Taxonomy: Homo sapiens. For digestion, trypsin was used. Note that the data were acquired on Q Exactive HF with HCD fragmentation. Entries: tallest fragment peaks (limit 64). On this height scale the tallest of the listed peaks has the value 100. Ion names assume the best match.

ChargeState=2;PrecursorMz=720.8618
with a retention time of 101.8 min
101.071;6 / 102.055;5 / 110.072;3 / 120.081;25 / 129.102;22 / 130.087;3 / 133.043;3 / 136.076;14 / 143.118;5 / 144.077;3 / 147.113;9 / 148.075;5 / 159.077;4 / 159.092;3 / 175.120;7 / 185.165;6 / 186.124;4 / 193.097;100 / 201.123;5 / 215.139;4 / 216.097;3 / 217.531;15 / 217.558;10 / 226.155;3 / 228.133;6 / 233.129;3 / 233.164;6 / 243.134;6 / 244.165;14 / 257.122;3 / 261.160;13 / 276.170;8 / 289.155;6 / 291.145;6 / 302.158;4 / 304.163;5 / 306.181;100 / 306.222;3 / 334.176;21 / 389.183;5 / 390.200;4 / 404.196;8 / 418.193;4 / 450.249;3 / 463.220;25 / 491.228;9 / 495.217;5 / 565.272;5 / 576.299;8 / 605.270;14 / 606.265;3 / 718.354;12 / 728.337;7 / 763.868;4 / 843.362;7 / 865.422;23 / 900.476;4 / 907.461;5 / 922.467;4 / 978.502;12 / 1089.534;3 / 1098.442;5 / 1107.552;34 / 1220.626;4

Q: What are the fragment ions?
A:
147.113	y1 +K
244.165	y2 +P
404.196	y3 +C[+57.0215]
491.228	y4 +S
605.270	y5 +N
718.354	y6 +L
865.422	y7 +F
978.502	y8 +L
1107.552	y9 +E
1220.626	y10 +I
334.176	b2 +[+57.0215]-YI
463.220	b3 +E
576.299	b4 +L
129.102	y1-H2O
130.087	y1-NH3
226.155	y2-H2O
1089.534	y9-H2O
193.097	a1
306.181	a2
215.139	internal IE-CO
228.133	internal LN
233.164	internal LF-CO
243.134	internal IE
261.160	internal LF
390.200	internal ELF
102.055	imm. E
120.081	imm. F
133.043	imm. C(cam)
136.076	imm. Y

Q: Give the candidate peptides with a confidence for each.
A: [+57.0215]-YIELFLNSC[+57.0215]PK 0.85

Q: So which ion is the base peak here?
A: Peak at m/z 193.097, assigned a1: the first residue (Y), charge 1+, minus CO.